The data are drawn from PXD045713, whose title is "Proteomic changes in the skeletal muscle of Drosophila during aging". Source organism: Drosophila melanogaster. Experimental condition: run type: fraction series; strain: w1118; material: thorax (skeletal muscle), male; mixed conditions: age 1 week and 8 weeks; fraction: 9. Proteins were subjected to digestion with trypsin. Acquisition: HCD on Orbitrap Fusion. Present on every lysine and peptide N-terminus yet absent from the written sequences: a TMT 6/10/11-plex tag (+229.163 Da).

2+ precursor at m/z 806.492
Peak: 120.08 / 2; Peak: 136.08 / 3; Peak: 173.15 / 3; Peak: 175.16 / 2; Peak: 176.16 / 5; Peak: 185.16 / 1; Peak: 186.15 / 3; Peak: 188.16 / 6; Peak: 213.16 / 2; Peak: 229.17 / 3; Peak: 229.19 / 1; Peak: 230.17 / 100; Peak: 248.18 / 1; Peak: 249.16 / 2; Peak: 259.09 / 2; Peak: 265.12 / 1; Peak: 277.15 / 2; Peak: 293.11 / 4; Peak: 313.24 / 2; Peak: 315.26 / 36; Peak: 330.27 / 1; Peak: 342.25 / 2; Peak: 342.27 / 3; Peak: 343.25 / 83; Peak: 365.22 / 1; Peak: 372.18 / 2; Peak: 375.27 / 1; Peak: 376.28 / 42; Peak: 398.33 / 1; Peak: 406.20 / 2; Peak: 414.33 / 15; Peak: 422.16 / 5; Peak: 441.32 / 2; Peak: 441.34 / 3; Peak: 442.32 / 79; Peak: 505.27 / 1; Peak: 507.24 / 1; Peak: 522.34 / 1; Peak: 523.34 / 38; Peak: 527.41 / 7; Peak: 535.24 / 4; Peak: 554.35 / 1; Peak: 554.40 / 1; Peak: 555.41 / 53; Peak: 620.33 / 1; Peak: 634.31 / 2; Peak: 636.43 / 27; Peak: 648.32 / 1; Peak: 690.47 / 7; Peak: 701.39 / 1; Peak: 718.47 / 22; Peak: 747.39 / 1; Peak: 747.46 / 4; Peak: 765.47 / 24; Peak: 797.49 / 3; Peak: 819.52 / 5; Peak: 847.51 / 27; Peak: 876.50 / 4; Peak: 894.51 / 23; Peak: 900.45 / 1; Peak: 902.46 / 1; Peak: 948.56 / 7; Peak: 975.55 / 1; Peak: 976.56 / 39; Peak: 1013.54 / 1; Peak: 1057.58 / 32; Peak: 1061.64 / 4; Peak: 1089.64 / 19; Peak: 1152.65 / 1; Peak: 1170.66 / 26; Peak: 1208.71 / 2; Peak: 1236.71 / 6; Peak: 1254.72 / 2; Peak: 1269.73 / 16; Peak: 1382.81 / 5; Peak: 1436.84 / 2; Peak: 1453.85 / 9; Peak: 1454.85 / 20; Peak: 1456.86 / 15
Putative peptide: LVLYEELFK (confidence 99%)
Modifications: only the fixed ones; Chemical formula: C73[13C]8H128N12[15N]2O19; Intensity explained: 87%; Order not shown by the fragments: none
Fragment assignments: 120.08 [immonium F]; 136.08 [immonium Y]; 185.16 [int(VL-CO)]; 213.16 [int(VL)]; 230.17 [whole tag]; 249.16 [int(LY-CO)]; 259.09 [int(EE)]; 265.12 [int(YE-CO)]; 277.15 [int(LY)]; 293.11 [int(YE)]; 315.26 [a1]; 343.25 [b1]; 372.18 [int(EEL)]; 376.28 [y1]; 406.20 [int(LYE)]; 414.33 [a2]; 422.16 [int(YEE)]; 442.32 [b2]; 505.27 [int(VLYE)]; 523.34 [y2]; 527.41 [a3]; 535.24 [int(LYEE)]; 555.41 [b3]; 636.43 [y3]; 690.47 [a4]; 718.47 [b4]; 747.46 [y4-H2O]; 765.47 [y4]; 797.49 [precursor-H2O²⁺]; 819.52 [a5]; 847.51 [b5]; 876.50 [y5-H2O]; 894.51 [y5]; 948.56 [a6]; 976.56 [b6]; 1057.58 [y6]; 1061.64 [a7]; 1089.64 [b7]; 1152.65 [y7-H2O]; 1170.66 [y7]; 1208.71 [a8]; 1236.71 [b8]; 1269.73 [y8]